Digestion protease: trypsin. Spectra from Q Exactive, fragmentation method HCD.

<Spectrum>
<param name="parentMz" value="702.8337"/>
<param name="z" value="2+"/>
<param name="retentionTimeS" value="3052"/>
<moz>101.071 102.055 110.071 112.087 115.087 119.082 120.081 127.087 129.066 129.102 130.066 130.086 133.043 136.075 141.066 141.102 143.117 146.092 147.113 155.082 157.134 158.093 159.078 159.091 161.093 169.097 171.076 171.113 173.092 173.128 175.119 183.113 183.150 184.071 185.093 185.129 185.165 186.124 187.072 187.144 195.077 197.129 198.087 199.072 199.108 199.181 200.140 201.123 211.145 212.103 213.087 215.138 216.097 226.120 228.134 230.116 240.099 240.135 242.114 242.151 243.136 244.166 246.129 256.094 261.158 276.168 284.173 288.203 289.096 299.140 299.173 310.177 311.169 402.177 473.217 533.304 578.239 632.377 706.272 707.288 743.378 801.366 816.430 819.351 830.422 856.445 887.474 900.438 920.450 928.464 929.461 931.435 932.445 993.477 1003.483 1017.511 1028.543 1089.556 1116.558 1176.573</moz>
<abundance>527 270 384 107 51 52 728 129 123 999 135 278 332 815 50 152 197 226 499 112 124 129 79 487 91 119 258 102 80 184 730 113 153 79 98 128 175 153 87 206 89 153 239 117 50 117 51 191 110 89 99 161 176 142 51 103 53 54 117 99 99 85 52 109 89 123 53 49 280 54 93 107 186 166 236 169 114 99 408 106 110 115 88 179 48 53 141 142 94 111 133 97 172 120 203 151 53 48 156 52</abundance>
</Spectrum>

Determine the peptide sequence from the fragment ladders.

For precursor m/z 702.8337 and charge 2+: neutral mass 1403.653 Da.

From a start of water plus a proton (19.018), the y ions read from the C-terminal end:
y1 175.119: +156.101 = R
y 706.272: +531.153 = a gap, left open
y 819.351: +113.079 = L/I
y 932.445: +113.094 = L/I
y 1003.483: +71.038 = A
y 1116.558: +113.075 = L/I
Final y -> MH+: 288.10 = possibly C(+57.02) + Q (order not shown)

b fragments, read from the N-terminus, starting with one proton (1.007):
b1 129.066: +128.059 = A with the terminal +57.02
b2 289.096: +160.030 = C(+57.02)
b3 402.177: +113.081 = L/I
b4 473.217: +71.040 = A

Putting the steps together: [+57.0215]-AC[+57.0215]LALL<gap 531.153>R. This is not a full sequence. I and L are not distinguished.

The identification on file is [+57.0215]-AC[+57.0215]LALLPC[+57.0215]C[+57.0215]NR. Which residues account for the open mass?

531.153 Da is PC[+57.0215]C[+57.0215]N, whose residues add up to 531.157.
Calculated mass 1403.647 Da; observed 1403.653 Da.

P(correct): 0.90
Labelled peaks: a1+ 101.071, imm(R-NH3) 112.087, b1+ 129.066, imm(C(cam)) 133.043, y1-NH3+ 158.093, y1+ 175.119, b2+ 289.096, b3+ 402.177, b4+ 473.217, y5+ 706.272, y6+ 819.351, y7+ 932.445, y8+ 1003.483, y9+ 1116.558